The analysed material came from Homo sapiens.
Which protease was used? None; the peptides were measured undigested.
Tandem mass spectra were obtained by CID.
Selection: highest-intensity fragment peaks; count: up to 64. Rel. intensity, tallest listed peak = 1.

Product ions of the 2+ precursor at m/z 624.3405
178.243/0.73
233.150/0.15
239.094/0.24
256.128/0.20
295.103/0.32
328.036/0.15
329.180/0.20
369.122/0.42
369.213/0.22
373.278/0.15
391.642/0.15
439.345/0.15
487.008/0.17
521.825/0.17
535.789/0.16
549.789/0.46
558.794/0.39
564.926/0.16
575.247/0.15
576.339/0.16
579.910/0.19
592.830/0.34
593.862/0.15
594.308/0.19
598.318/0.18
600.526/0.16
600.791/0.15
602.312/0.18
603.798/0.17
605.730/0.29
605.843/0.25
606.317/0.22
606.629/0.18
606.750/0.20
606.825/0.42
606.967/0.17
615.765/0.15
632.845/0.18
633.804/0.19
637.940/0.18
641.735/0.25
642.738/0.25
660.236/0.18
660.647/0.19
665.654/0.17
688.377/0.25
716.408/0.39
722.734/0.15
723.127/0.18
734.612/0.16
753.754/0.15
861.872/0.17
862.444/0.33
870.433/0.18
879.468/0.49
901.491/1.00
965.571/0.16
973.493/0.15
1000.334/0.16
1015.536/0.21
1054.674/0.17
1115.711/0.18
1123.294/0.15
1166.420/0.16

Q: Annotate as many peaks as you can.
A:
901.491	b8
879.468	y7
549.789	b10-H2O 2+
716.408	y6
558.794	b10 2+
862.444	y7-NH3
688.377	b6
369.213	b4
1015.536	b9
256.128	b3
329.180	y3-H2O
233.150	y2

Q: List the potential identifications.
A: SPALYRNVNTL
Match confidence: 99%

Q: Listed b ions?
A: b3, b4, b6, b8, b9 and b10.

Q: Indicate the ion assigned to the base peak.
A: The ion observed at m/z 901.491 is b8. It represents the first 8 residues (SPALYRNV), charge 1+.

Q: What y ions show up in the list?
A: y2, y6 and y7.